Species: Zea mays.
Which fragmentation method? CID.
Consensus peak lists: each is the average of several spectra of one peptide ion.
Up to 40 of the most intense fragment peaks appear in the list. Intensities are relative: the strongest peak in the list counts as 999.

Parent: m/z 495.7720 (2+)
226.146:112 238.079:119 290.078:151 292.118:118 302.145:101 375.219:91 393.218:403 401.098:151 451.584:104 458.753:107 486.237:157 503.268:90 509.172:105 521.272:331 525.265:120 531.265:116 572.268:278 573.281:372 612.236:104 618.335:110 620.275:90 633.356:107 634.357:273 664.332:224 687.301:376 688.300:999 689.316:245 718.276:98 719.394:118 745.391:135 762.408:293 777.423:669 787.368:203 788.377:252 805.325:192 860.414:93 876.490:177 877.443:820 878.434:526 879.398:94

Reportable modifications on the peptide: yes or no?
No, there is none to report.

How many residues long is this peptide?
Residues: 8.

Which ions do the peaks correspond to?
| m/z | ion |
|---|---|
| 393.218 | y3 |
| 521.272 | y4 |
| 634.357 | y5 |
| 762.408 | y6 |
| 877.443 | y7 |
| 745.391 | b6 |
| 503.268 | y4-H2O |
| 860.414 | y7-NH3 |
| 878.434 | y7 M+1 |

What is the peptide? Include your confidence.
LDQLQFAR (0.99)

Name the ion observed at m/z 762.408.
m/z 762.408 = y6; the last 6 residues (QLQFAR), charge 1+.

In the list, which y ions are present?
y3, y4, y5, y6 and y7.